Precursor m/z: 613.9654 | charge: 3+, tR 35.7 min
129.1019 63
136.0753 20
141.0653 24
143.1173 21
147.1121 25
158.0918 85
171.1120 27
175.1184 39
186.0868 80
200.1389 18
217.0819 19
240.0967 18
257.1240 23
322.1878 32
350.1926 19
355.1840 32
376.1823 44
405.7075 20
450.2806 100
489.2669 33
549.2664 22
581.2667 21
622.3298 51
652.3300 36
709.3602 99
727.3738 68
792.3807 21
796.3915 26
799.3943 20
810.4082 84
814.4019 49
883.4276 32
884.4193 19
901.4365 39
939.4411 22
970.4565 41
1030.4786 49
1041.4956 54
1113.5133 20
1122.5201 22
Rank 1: NLRDDISSETSGDFRK [99%]
Modified residues: none
Error: -0.8 ppm
Explained intensity: 53%
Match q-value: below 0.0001
Protein: Annexin A3 (Anxa3, P14669)
Location: 140-155
Observed mass: 1838.874 Da
Stretches of unproven order: N1-I6, G12-D13, F14-R15
Ion assignments:
* 147.11 = y1
* 450.28 = y3
* 622.33 = y5
* 709.36 = y6
* 355.18 = y6++
* 810.41 = y7
* 405.71 = y7++
* 939.44 = y8
* 1113.51 = y10
* 727.37 = b6
* 814.40 = b7
* 901.44 = b8
* 1030.48 = b9
* 129.10 = y1-H2O
* 796.39 = b7-H2O
* 883.43 = b8-H2O
* 200.14 = a2
* 217.08 = internal SE
Likely interfering peptide: NAAGNFYINDK (2+), giving b2 186.09, b3 257.12, y3 376.18, y4 489.27, y5 652.33, y6 799.39, y8 970.46, y9 1041.50

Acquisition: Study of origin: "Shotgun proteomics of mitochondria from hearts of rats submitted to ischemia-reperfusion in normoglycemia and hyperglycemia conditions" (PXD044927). The sample derives from Rattus norvegicus. Study of how hyperglycemia affects heart sensitivity to ischemia-reperfusion. Isolated rat hearts were perfused ex vivo with normoglycemic or hyperglycemic Krebs-Henseleit buffer and submitted to ischemia-reperfusion, and cardiac mitochondria were analysed by label-free shotgun proteomics. The protease used was trypsin. Note that the instrument was Q Exactive HF.